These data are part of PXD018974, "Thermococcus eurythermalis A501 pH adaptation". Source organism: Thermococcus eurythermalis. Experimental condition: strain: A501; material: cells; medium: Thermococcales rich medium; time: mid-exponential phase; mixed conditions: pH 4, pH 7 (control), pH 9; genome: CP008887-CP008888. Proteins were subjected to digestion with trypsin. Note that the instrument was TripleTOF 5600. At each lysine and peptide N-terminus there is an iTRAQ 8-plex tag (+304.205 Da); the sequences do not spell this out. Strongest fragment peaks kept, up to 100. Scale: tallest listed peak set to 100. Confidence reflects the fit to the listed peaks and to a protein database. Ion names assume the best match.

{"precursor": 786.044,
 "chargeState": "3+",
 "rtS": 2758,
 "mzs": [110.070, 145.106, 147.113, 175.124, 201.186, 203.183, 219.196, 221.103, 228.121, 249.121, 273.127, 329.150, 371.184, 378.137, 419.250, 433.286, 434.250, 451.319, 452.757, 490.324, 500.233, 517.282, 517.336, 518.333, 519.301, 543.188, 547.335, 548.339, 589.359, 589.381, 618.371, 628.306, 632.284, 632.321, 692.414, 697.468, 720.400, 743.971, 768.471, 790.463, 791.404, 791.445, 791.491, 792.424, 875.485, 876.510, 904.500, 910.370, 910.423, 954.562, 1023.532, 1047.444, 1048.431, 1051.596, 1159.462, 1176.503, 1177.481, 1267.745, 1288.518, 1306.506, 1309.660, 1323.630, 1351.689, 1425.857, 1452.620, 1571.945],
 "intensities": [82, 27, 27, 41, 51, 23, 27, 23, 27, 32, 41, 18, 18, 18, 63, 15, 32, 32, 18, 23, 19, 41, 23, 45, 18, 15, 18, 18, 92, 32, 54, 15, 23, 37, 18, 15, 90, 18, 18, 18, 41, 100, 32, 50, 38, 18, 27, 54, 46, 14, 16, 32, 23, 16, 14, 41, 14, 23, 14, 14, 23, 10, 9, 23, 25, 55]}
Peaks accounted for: 110.070: immonium H, 175.124: y1, 273.127: y2-NH3, 419.250: b1, 490.324: a2, 500.233: y4-NH3, 517.282: y4, 518.333: b2, 589.359: b3, 632.284: y5, 692.414: a4, 720.400: b4, 791.445: b5, 904.500: b6, 910.370: y7, 1047.444: y8, 1048.431: y8 isotope, 1051.596: b7, 1159.462: y9-NH3, 1176.503: y9, 1288.518: y10-NH3, 1309.660: b9, 1452.620: y11
Best hit: NVAMAIFEEHYDDNLDR (prob. 99%)
Elemental formula: C95[13C]7H154N27[15N]O34S
Species: Thermococcus eurythermalis
Precursor neutral mass: 2355.110 Da
Order not shown by the fragments: Y11-D12, N14-D16